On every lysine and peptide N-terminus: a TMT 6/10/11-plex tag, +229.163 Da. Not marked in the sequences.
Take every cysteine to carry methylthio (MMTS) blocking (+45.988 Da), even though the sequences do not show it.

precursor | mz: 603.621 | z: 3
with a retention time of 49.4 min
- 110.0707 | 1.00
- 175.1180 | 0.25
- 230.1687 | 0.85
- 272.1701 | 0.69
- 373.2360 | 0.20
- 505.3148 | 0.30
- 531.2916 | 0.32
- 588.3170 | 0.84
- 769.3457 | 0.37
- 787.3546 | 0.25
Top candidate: ATEGPEAHGAEEEPR
Assignment confidence: 0.90
Modified residues: only the fixed ones
Calculated mass: 1807.8540 Da
Matched intensity: 90%
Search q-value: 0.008
Protein: STE20-like serine/threonine-protein kinase (Slk, O08815)
Location: 585-599
Order not shown by the fragments: A1-E3, P5-H8, G9-E13
Labelled peaks:
175.1180  y1
272.1701  y2
787.3546  y7
531.2916  b3
588.3170  b4
769.3457  b13^2+
110.0707  imm(H)
230.1687  whole tag

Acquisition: Species in the dataset: Mus musculus and Rattus norvegicus. Enzyme: trypsin. Source instrument: Q Exactive HF.